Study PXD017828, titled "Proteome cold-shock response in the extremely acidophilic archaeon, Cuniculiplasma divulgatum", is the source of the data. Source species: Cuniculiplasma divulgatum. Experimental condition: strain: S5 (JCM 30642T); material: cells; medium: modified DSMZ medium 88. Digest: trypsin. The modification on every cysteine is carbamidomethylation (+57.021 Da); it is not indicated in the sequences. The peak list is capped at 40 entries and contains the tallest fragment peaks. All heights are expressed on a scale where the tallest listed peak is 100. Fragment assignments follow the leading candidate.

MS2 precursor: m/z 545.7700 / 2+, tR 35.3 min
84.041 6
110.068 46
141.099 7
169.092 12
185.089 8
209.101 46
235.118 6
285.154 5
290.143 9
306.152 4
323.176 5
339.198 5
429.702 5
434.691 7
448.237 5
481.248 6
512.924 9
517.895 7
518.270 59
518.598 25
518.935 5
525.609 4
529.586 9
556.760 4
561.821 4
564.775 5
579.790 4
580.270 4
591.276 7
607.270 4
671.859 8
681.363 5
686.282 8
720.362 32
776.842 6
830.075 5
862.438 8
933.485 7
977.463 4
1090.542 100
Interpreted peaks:
1090.542 precursor
290.143 y2
977.463 y8
Candidates:
* LSEDIKDDR | 90%
Mods: none | Formula: C44H75N13O19 | Calculated monoisotopic mass: 1089.5302 Da | Precursor mass error: -4.4 ppm | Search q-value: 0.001 | Protein match: Dephospho-CoA kinase (CPM_1379, A0A1N5VJK8) | Location: 74-82 | Protein's organism: Cuniculiplasma divulgatum | Order not fixed by the main ion series: S2-D7, D8-R9